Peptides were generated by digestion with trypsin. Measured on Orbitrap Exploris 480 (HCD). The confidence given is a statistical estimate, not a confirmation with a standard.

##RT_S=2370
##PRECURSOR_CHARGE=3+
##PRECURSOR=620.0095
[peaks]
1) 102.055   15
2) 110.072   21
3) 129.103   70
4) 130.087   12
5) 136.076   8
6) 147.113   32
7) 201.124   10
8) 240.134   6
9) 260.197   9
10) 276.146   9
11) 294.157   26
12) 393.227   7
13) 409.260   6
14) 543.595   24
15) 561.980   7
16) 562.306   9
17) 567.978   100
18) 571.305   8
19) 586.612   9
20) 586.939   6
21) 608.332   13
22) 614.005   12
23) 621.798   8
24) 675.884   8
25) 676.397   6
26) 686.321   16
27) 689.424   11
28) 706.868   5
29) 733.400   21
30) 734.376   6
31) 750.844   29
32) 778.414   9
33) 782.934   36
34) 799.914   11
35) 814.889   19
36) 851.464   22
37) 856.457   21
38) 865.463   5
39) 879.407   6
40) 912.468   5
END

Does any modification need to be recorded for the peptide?
The answer is no.

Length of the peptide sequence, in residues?
It has 16 residues.

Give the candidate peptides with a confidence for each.
GVHVDKFEEKKDSVLK, probability 99%

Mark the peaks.
147.113 is y1+, 260.197 is y2+, 689.424 is y6+, 409.260 is y7++, 675.884 is y11++, 733.400 is y12++, 782.934 is y13++, 851.464 is y14++, 567.978 is y14+++, 294.157 is b3+, 393.227 is b4+, 912.468 is b8+, 706.868 is b12++, 799.914 is b14++, 856.457 is b15++, 130.087 is y1-NH3+, 276.146 is b3-H2O+, 129.103 is a2+, 614.005 is precursor-H2O+++, 102.055 is immonium E, 110.072 is immonium H